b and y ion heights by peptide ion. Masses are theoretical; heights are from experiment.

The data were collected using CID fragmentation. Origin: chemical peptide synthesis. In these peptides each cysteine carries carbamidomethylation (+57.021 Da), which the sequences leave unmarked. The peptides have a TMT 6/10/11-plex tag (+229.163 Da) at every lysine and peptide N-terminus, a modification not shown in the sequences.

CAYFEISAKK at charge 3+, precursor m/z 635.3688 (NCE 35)
367.270   97 = y2++ / 376.276   387 = y1 /
390.201   354 = b1 / 402.789   226 = y3++ /
446.305   516 = y4++ / 461.238   258 = b2 /
502.847   999 = y5++ / 567.368   193 = y6++ /
624.301   290 = b3 / 640.903   193 = y7++ /
722.434   612 = y8++ / 733.534   226 = y2 /
757.953   935 = y9++ / 764.915   548 = b9++ /
771.370   258 = b4 / 804.571   161 = y3 /
891.603   419 = y4 / 900.412   774 = b5 /
1004.687   97 = y5 / 1013.496   193 = b6 /
1100.528   64 = b7 / 1133.729   64 = y6 /
1280.798   32 = y7

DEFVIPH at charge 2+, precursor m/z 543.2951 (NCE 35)
156.077   20 = y1 / 253.130   350 = y2 /
345.197   10 = b1 / 366.214   20 = y3 /
474.240   20 = b2 / 621.308   20 = b3 /
720.377   170 = b4 / 833.461   999 = b5 /
930.513   10 = b6

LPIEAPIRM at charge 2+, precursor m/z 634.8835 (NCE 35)
343.254   410 = b1 / 463.760   10 = y8++ /
516.296   40 = y4 / 553.391   40 = b3 /
560.358   100 = b8++ / 587.333   420 = y5 /
682.434   360 = b4 / 716.376   40 = y6 /
753.471   150 = b5 / 829.460   20 = y7 /
926.513   999 = y8 / 963.608   40 = b7

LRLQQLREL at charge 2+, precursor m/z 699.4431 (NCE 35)
343.254   24 = b1 / 434.782   24 = b5++ /
491.324   24 = b6++ / 499.355   48 = b2 /
530.330   24 = y4 / 569.375   571 = b7++ /
612.439   119 = b3 / 633.896   999 = b8++ /
740.498   24 = b4 / 786.447   48 = y6 /
868.557   48 = b5 / 899.531   119 = y7 /
981.641   48 = b6

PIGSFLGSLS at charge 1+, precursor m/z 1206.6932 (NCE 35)
440.307   70 = b2 / 497.328   70 = b3 /
584.361   140 = b4 / 623.340   20 = y6 /
731.429   330 = b5 / 844.513   410 = b6 /
880.477   10 = y9 / 901.534   420 = b7 /
988.567   669 = b8 / 1101.651   999 = b9

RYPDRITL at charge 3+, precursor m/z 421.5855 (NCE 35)
132.102   64 = y1 / 193.639   269 = b1++ /
233.150   97 = y2 / 275.171   140 = b2++ /
323.697   32 = b3++ / 346.234   21 = y3 /
357.711   129 = y6++ / 381.211   999 = b4++ /
386.271   129 = b1 / 439.243   32 = y7++ /
459.261   150 = b5++ / 502.335   365 = y4 /
515.803   32 = b6++ / 549.335   419 = b2 /
566.327   21 = b7++ / 617.362   75 = y5 /
714.414   215 = y6 / 761.414   11 = b4 /
877.478   32 = y7

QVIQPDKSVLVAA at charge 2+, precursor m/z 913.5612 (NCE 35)
358.229   100 = b1 / 457.297   130 = b2 /
458.805   20 = y7++ / 570.381   150 = b3 /
634.392   50 = b7++ / 677.908   110 = b8++ /
698.440   270 = b4 / 727.443   460 = b9++ /
783.985   639 = b10++ / 833.519   999 = b11++ /
869.037   629 = b12++ / 916.603   40 = y7 /
1128.683   200 = y9 / 1256.741   50 = y10 /
1369.825   40 = y11 / 1468.894   30 = y12

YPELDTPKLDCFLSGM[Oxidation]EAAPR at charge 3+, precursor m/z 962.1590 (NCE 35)
393.234   235 = b1 / 414.246   59 = y4 /
619.329   118 = b3 / 732.413   118 = b4 /
758.445   59 = b9++ / 815.958   999 = b10++ /
834.377   59 = y8 / 847.440   823 = b5 /
920.468   176 = y14++ / 947.461   294 = y9 /
1019.519   999 = y16++ / 1026.050   176 = b13++ /
1045.540   59 = b7 / 1133.574   118 = y18++ /
1236.116   118 = b17++ / 1246.622   764 = y20++ /
1254.561   235 = y11 / 1271.634   59 = b18++ /
1307.153   59 = b19++ / 1355.679   118 = b20++

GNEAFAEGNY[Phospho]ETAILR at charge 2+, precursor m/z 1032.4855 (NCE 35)
401.287   210 = y3 / 472.324   70 = y4 /
530.277   410 = b3 / 573.372   240 = y5 /
601.314   420 = b4 / 702.414   50 = y6 /
732.332   10 = y12++ / 748.383   529 = b5 /
767.851   10 = y13++ / 819.420   490 = b6 /
945.444   110 = y7 / 948.462   999 = b7 /
1005.484   130 = b8 / 1059.487   70 = y8 /
1116.509   979 = y9 / 1119.527   130 = b9 /
1245.551   70 = y10 / 1316.588   380 = y11 /
1362.557   90 = b10 / 1463.657   260 = y12 /
1491.599   130 = b11 / 1534.694   240 = y13 /
1592.647   20 = b12 / 1663.736   110 = y14 /
1776.768   110 = b14 / 1777.779   100 = y15 /
1889.852   140 = b15

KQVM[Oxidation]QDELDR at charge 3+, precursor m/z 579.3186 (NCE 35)
532.273   500 = y4 / 602.842   500 = b6++ /
667.363   333 = b7++ / 781.418   999 = b9++

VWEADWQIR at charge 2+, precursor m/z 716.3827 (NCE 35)
288.203   10 = y2 / 301.674   80 = y4++ /
329.239   160 = b1 / 416.262   20 = y3 /
515.318   60 = b2 / 602.341   999 = y4 /
644.361   190 = b3 / 788.405   130 = y6 /
830.425   939 = b5 / 917.448   70 = y7 /
1016.504   50 = b6 / 1103.527   270 = y8 /
1144.562   80 = b7 / 1257.646   50 = b8